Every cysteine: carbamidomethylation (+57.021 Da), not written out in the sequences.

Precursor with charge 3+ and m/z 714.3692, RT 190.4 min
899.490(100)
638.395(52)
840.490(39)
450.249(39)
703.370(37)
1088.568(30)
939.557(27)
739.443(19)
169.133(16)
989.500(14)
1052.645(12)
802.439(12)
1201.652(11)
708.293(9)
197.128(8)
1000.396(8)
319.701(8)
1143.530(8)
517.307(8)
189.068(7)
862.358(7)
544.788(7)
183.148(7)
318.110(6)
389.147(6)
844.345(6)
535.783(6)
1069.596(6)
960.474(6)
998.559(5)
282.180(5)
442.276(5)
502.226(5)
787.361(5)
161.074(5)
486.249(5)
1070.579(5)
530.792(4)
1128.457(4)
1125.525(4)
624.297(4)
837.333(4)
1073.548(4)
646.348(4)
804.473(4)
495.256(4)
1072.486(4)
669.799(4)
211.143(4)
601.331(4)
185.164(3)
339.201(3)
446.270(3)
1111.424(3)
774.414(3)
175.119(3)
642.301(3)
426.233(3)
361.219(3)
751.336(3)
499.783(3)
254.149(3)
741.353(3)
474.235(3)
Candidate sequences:
1) GMEALDTGSPIAVPVGEATLGR - near certain, 99%
Calculated mass: 2140.0834 Da | Cleavages seen: 14 of 21 | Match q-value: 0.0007
Fragment ions:
899.490(100) [y9]
638.395(52) [?]
840.490(39) [?]
450.249(39) [y9(2+)]
703.370(37) [y7]
1088.568(30) [?]
939.557(27) [?]
739.443(19) [?]
169.133(16) [internal-VP-28]
989.500(14) [?]
1052.645(12) [?]
802.439(12) [y8]
1201.652(11) [?]
708.293(9) [?]
197.128(8) [internal-VP]
1000.396(8) [?]
319.701(8) [?]
1143.530(8) [b12]
517.307(8) [y5]
189.068(7) [b2]
862.358(7) [b9]
544.788(7) [?]
183.148(7) [internal-PI-28]
318.110(6) [b3]
389.147(6) [b4]
844.345(6) [b9-18]
535.783(6) [?]
1069.596(6) [y11]
960.474(6) [?]
998.559(5) [y10]
282.180(5) [internal-PIA]
442.276(5) [?]
502.226(5) [b5]
787.361(5) [?]
161.074(5) [a2]
486.249(5) [?]
1070.579(5) [?]
530.792(4) [?]
1128.457(4) [?]
1125.525(4) [b12-18]
624.297(4) [?]
837.333(4) [?]
1073.548(4) [?]
646.348(4) [y6]
804.473(4) [?]
495.256(4) [?]
1072.486(4) [b11]
669.799(4) [?]
211.143(4) [internal-PI]
601.331(4) [?]
185.164(3) [?]
339.201(3) [?]
446.270(3) [y4]
1111.424(3) [?]
774.414(3) [?]
175.119(3) [y1]
642.301(3) [?]
426.233(3) [?]
361.219(3) [?]
751.336(3) [?]
499.783(3) [y10(2+)]
254.149(3) [internal-PVG]
741.353(3) [?]
474.235(3) [a5]

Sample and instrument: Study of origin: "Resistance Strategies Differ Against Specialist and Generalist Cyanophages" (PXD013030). Sample details: organism: Synechococcus; treatment: cyanophage infection. The peptides result from digestion with trypsin. Fragmentation was carried out by HCD, with Q Exactive as the instrument.